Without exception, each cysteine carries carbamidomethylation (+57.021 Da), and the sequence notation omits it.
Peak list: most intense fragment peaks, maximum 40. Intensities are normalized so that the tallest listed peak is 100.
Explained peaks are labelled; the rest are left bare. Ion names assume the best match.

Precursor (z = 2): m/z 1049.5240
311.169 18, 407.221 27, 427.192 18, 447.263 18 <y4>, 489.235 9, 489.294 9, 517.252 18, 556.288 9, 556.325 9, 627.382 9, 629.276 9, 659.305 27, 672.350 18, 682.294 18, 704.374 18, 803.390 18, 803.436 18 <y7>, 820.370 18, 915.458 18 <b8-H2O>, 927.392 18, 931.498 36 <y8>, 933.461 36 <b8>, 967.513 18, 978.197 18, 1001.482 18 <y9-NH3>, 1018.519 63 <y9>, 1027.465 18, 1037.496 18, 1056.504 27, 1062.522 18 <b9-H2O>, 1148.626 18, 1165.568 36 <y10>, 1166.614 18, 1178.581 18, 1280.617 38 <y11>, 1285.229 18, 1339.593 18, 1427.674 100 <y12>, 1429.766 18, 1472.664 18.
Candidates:
1. LLSEEVFDFSQDQLTQAK, probability 0.90
Chemical formula: C93H144N22O33; Calculated mass: 2097.0266 Da; Mass error: +3.3 ppm; Bond coverage: 7 of 17; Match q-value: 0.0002; Observed mass: 2097.033 Da

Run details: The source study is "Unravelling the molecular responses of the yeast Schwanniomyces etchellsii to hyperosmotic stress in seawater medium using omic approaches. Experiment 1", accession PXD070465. Conditions of this sample: organism: Schwanniomyces etchellsii; strain: CECT 11406; material: yeast cells. The proteins had been digested by trypsin. Instrument = TripleTOF 6600+.